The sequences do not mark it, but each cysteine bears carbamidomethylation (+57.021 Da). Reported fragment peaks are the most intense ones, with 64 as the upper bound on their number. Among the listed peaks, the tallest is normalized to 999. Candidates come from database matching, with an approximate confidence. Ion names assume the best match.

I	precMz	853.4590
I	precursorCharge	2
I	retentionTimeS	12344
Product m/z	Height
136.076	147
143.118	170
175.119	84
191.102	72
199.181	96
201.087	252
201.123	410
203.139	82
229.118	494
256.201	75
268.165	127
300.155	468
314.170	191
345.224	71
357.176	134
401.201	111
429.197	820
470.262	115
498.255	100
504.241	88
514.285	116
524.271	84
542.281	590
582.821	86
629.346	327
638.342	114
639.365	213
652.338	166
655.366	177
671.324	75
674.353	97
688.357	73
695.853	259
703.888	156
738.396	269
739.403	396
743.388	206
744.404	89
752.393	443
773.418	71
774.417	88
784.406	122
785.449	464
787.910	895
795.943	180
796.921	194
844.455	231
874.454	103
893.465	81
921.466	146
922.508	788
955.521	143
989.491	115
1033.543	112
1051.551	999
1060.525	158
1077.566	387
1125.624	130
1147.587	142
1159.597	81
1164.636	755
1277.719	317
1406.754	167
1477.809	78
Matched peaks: {"y(2) +AL": 203.14, "y(6)": 629.35, "y(7) +R": 785.45, "y(8) +H": 922.51, "y(9) +E": 1051.55, "y(10) +I": 1164.64, "y(10) 2+": 582.82, "y(11) +L": 1277.72, "y(11) 2+": 639.37, "y(12) +E": 1406.75, "y(12) 2+": 703.89, "y(13) +A": 1477.81, "y(13) 2+": 739.40, "y(14) 2+ +L": 795.94, "b(2) +DL": 229.12, "b(3) +A": 300.16, "b(4) +E": 429.20, "b(5) +L": 542.28, "b(6) +I": 655.37, "b(7) +E": 784.41, "b(8) +H": 921.47, "b(9) +R": 1077.57, "b(11) 2+ +PE": 652.34, "b(12) 2+ +S": 695.85, "b(13) 2+ +L": 752.39, "b(14) 2+ +A": 787.91, "y(5)-H2O": 514.29, "y(9)-H2O": 1033.54, "b(5)-H2O": 524.27, "b(13)-H2O 2+": 743.39, "a(2)": 201.12, "a(4)": 401.20, "precursor-H2O 2+": 844.46, "internal-AE": 201.09, "internal-LAE": 314.17, "internal-PESLA": 498.26}
Sequence: DLAELIEHRPESLAL, probability 0.99
Mods: none; Elemental formula: C75H124N20O25; Explained intensity: 79%; Backbone bonds with an ion: 13 of 14; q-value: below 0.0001; Neutral mass: 1704.903 Da; Order not shown by the fragments: P10-E11

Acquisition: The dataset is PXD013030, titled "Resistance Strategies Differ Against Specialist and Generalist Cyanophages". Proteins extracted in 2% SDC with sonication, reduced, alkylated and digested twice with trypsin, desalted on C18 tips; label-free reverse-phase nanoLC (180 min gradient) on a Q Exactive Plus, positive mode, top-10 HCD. Conditions of this sample: organism: Synechococcus; treatment: uninfected. Proteins were proteolysed with trypsin. Fragmentation by HCD.